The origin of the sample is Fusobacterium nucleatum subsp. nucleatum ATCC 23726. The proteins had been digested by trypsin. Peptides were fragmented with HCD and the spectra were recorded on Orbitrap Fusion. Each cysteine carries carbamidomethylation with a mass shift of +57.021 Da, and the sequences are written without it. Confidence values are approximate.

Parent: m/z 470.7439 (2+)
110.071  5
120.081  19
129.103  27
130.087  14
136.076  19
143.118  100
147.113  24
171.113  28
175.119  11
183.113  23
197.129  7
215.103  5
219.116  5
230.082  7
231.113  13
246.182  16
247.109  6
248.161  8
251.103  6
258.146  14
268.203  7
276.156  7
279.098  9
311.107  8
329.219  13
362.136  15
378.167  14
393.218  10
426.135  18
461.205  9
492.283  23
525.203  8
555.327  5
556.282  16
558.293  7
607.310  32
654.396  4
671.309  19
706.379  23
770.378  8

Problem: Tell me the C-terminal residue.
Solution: Lysine (K).

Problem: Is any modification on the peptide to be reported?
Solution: Yes, the peptide is modified: oxidation on M6.

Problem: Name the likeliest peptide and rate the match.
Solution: GLVDYM(+15.99)VK, firm

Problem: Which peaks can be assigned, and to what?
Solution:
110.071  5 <n/a>
120.081  19 <n/a>
129.103  27 <y1-H2O>
130.087  14 <y1-NH3>
136.076  19 <immonium Y>
143.118  100 <a2>
147.113  24 <y1>
171.113  28 <b2>
175.119  11 <n/a>
183.113  23 <n/a>
197.129  7 <n/a>
215.103  5 <internal-VD>
219.116  5 <n/a>
230.082  7 <n/a>
231.113  13 <n/a>
246.182  16 <y2>
247.109  6 <n/a>
248.161  8 <n/a>
251.103  6 <internal-DY-CO>
258.146  14 <n/a>
268.203  7 <n/a>
276.156  7 <n/a>
279.098  9 <internal-DY>
311.107  8 <internal-YM(+15.99)>
329.219  13 <y3-CH4SO>
362.136  15 <n/a>
378.167  14 <internal-VDY>
393.218  10 <y3>
426.135  18 <internal-DYM(+15.99)>
461.205  9 <n/a>
492.283  23 <y4-CH4SO>
525.203  8 <internal-VDYM(+15.99)>
555.327  5 <n/a>
556.282  16 <y4>
558.293  7 <n/a>
607.310  32 <y5-CH4SO>
654.396  4 <n/a>
671.309  19 <y5>
706.379  23 <y6-CH4SO>
770.378  8 <y6>